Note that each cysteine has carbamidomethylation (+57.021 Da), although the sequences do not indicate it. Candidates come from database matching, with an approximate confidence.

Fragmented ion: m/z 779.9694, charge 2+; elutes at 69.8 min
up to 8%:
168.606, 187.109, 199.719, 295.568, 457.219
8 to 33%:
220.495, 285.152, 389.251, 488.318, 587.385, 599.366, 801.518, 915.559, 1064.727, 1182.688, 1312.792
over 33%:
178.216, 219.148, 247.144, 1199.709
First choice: VFIGNLNTLVVK[GG]K
P(correct): 95%
Competing matches: none
PTMs: a diglycine remnant of ubiquitin on K12
Monoisotopic mass: 1557.9243 Da
Bonds covered: 7 of 12
Residues the ladder does not order: V1-F2, G4-L6, T8-L9, K12-K13
Peak labels:
219.148: a2
247.144: b2
389.251: y2
488.318: y3
587.385: y4
801.518: y6
915.559: y7
1182.688: y10-NH3
1199.709: y10
1312.792: y11

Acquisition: organism=Homo sapiens. The sample: strain: HEK293T; material: cells; genotype: mysterin ATPase mutant (K2426A/K2775A) overexpression; extract: K-ε-GG ubiquitin remnant peptide enrichment. Proteolysis: trypsin. For these measurements the instrument was Orbitrap Fusion Lumos and fragmentation was done by HCD.